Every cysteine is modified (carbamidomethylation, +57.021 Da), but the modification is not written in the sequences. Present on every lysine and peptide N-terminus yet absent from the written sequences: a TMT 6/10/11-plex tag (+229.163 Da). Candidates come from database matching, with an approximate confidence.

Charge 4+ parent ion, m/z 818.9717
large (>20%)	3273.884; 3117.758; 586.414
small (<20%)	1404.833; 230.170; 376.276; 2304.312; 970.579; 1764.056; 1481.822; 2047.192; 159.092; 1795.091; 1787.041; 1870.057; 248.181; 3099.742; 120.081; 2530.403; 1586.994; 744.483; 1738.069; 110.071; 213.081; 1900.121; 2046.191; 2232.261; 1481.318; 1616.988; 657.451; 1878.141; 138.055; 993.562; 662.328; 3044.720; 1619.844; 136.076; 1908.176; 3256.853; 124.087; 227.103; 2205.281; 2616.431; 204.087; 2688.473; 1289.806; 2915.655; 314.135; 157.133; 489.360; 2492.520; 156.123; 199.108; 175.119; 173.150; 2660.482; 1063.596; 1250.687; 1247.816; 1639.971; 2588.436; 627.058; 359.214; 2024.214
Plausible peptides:
  ESKKEDLVFIFWAPESAPLK, carrying a sodium ion in place of a proton (+21.982 Da) at an undetermined site, probability 90%
Precursor neutral mass: 3271.858 Da
Fragment ions: 586.414 (y3), 1404.833 (b6), 230.170 (intact tag), 376.276 (y1), 1764.056 (b9), 159.092 (immonium W), 120.081 (immonium F), 744.483 (y5), 1616.988 (b8), 657.451 (y4), 2616.431 (b16), 1289.806 (b5), 489.360 (y2), 1063.596 (y8), 2588.436 (a16), 359.214 (b1), 2024.214 (b11)

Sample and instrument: Sample species: Homo sapiens. Sample details: material: esophageal biopsy; multiplexed: Barrett's esophagus, paired adjacent normal and non-Barrett's control biopsies. enzyme=trypsin. Acquisition instrument: Q Exactive HF-X. Peaks come from MaxQuant's processed lists, in which most multiply charged fragments are given as 1+.